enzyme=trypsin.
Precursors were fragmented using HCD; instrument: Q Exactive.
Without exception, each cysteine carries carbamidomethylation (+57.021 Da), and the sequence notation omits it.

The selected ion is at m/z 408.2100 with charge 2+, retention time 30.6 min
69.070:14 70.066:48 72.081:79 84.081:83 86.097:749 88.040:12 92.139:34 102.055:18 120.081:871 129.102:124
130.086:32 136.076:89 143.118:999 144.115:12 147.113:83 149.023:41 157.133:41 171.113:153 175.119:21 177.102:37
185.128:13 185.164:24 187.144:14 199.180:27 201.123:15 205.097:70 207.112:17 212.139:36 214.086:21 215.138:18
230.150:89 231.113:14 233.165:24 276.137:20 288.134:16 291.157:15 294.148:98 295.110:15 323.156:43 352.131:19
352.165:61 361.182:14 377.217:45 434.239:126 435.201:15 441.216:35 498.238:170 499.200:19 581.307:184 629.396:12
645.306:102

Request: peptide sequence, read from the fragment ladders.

Neutral precursor mass: 814.405 Da, from m/z 408.2100 at charge 2+.

y series from the C-terminal end, starting value H2O + H+ (19.018):
y1 147.113: +128.095 = K
y2 294.148: +147.035 = M(+15.99)
y3 441.216: +147.068 = F
y4 498.238: +57.022 = G
y5 645.306: +147.068 = F
From the last y ion to the whole peptide (MH+): 170.11 = a gap (could be A + V, or G + L/I, in either order)

These singly charged ions give only part of the sequence: <170.11>FGFM[Oxidation]K.

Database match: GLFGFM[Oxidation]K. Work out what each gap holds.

170.11 = GL (calculated 170.106)
Calculated mass 814.405 Da; observed 814.405 Da.

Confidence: 99%
Labelled peaks: 147.113 (y1), 294.148 (y2), 441.216 (y3), 498.238 (y4), 645.306 (y5), 323.156 (y5 2+), 171.113 (b2), 129.102 (y1-H2O), 130.086 (y1-NH3), 230.150 (y2-CH4SO), 276.137 (y2-H2O), 377.217 (y3-CH4SO), 434.239 (y4-CH4SO), 581.307 (y5-CH4SO), 291.157 (y5-CH4SO 2+), 143.118 (a2), 177.102 (int. FG-CO), 205.097 (int. FG), 295.110 (int. FM[Oxidation]), 352.131 (int. GFM[Oxidation]), 352.165 (int. FGF), 499.200 (int. FGFM[Oxidation]), 84.081 (imm. K-NH3), 86.097 (imm. L/I), 120.081 (imm. F)